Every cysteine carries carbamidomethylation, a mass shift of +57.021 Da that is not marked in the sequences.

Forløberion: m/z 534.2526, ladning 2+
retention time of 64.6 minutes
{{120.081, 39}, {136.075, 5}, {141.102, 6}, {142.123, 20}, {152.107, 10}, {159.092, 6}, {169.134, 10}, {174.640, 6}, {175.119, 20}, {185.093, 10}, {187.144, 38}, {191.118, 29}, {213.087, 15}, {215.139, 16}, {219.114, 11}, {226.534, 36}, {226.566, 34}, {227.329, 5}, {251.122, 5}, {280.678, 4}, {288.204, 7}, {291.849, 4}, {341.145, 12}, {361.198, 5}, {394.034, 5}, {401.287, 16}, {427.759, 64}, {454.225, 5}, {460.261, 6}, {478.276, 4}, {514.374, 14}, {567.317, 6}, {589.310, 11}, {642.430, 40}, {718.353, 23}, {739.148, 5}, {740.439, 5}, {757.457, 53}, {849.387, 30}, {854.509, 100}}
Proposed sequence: AFMEEVWR
Confidence in the match: firm
Other possibilities: n/a
PTMs: none; Molecular formula: C49H70N12O13S; Calculated mass: 1066.4906 Da; Mass error: +0.0 ppm; Backbone bonds with an ion: 6 of 7; Protein: DUF590-domain-containing protein (FOMPIDRAFT_1049266, S8FS07); Protein positions: 524-531; Observed mass: 1066.491 Da; Order not shown by the fragments: A1-F2
Ion assignments: 120.08 is imm(F); 159.09 is imm(W); 175.12 is y1; 191.12 is a2; 219.11 is b2; 361.20 is y2; 460.26 is y3; 589.31 is y4; 718.35 is y5; 849.39 is y6

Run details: The sample under study is from Fomitopsis pinicola. Cleaved with trypsin. Data acquired on Orbitrap Exploris 480.